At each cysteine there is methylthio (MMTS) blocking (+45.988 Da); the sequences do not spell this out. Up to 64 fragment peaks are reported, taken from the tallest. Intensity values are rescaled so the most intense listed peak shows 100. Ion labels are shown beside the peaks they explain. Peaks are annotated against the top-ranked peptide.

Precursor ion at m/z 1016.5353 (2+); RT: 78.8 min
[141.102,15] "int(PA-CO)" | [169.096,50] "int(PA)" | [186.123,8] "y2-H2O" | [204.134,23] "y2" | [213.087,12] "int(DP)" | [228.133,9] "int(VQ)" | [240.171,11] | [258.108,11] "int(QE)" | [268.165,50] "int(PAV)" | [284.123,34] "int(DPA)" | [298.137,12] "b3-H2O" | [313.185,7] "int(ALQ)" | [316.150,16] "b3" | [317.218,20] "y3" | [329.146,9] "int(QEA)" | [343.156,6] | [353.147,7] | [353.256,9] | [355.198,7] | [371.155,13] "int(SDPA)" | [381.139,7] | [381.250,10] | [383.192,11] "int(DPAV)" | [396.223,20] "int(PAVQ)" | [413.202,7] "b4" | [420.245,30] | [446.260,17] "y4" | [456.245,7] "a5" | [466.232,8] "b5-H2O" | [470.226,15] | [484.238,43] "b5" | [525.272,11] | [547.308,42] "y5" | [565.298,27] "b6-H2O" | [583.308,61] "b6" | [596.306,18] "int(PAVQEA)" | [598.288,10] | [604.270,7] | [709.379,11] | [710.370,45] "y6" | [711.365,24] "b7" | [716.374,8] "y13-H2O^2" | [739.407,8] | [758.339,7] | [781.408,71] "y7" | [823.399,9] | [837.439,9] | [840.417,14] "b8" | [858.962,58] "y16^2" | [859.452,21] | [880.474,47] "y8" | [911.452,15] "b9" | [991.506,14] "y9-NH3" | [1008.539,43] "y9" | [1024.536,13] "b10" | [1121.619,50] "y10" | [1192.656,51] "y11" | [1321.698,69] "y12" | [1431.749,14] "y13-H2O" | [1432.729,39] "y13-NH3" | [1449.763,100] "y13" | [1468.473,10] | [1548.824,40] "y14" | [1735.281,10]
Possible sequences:
1) LSDPAVQEALQVAYTELGK (very high)
Chemical formula: C90H146N22O31
Precursor error: +1.8 ppm
Intensity explained: 86%
Backbone bonds with an ion: 15 of 18
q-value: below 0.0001
From protein: Uncharacterized protein LOC103508667 (LOC103508667, A0A1S3D051)
Position in protein: 56-74
Stretches of unproven order: L1-D3, G18-K19

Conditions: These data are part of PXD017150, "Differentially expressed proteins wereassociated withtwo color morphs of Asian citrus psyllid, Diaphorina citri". Sample origin: Diaphorina citri. Proteolysis was carried out with trypsin. Instrument used: Q Exactive.